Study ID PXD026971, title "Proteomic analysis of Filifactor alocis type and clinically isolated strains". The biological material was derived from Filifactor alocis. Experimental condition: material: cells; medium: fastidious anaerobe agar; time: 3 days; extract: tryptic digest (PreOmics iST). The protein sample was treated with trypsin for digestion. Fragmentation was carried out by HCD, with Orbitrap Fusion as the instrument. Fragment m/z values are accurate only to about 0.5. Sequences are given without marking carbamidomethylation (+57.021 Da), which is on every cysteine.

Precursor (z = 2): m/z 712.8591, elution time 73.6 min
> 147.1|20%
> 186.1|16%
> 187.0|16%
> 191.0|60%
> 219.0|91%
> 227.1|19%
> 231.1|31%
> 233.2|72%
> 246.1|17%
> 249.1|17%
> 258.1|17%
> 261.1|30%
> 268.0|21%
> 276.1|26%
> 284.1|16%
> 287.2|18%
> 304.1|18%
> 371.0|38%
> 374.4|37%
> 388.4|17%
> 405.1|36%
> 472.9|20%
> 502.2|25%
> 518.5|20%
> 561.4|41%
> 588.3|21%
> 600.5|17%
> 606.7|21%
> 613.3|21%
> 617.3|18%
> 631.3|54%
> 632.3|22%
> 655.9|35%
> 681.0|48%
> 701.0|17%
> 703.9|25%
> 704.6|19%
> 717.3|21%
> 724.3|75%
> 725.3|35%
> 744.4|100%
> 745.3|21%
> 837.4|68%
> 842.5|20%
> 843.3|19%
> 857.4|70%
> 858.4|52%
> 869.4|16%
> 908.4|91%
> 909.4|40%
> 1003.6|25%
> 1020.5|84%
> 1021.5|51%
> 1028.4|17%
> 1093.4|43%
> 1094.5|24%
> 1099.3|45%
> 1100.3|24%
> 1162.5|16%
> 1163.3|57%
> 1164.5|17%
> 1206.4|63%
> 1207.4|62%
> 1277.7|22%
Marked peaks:
147.1  y1 +K
261.1  y3 +GG
374.4  y4 +L
502.2  y5 +Q
631.3  y6 +E
744.4  y7 +I
857.4  y8 +I
1020.5  y9 +Y
1206.4  y11 +GE
1277.7  y12 +A
219.0  b2 +M(+15.99)A
276.1  b3 +G
405.1  b4 +E
186.1  y2-H2O
613.3  y6-H2O
1003.6  y9-NH3
258.1  b3-H2O
191.0  a2
703.9  parent-H2O 2+
632.3  y6 isotope
745.3  y7 isotope
1021.5  y9 isotope
Candidate: M(+15.99)AGEYIIEQLGGK
How sure: 0.99
Elemental formula: C62H101N15O21S | Cleavages seen: 11 of 12 | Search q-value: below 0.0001 | Organism: Filifactor alocis | Measured neutral mass: 1423.704 Da | Residues the ladder does not order: none